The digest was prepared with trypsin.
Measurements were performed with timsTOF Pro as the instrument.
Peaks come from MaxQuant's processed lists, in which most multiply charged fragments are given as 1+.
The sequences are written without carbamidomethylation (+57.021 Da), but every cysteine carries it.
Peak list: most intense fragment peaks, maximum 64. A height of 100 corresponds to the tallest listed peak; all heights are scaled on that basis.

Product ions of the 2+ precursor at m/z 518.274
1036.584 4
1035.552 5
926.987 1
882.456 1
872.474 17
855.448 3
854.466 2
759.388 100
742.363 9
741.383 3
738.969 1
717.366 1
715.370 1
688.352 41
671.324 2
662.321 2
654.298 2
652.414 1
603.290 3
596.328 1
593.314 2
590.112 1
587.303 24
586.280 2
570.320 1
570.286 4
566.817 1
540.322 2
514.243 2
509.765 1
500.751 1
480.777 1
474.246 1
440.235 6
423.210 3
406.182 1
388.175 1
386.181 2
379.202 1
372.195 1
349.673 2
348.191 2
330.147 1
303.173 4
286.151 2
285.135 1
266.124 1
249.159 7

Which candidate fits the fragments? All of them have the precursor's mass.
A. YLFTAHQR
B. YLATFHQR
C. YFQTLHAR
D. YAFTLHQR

Option: B; peptide: YLATFHQR. How many b and y ions does each candidate match? 4 for A, 7 for B, 1 for C and 3 for D.

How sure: very strong, 99%
Peaks accounted for:
m/z 249.159: a2
m/z 266.124: int(HQ)
m/z 285.135: int(FH)
m/z 286.151: y2-NH3
m/z 303.173: y2
m/z 348.191: b3
m/z 386.181: int(TFH)
m/z 423.210: y3-NH3
m/z 440.235: y3
m/z 514.243: int(TFHQ)
m/z 587.303: y4
m/z 671.324: y5-NH3
m/z 688.352: y5
m/z 741.383: y6-H2O
m/z 742.363: y6-NH3
m/z 759.388: y6
m/z 854.466: y7-H2O
m/z 855.448: y7-NH3
m/z 872.474: y7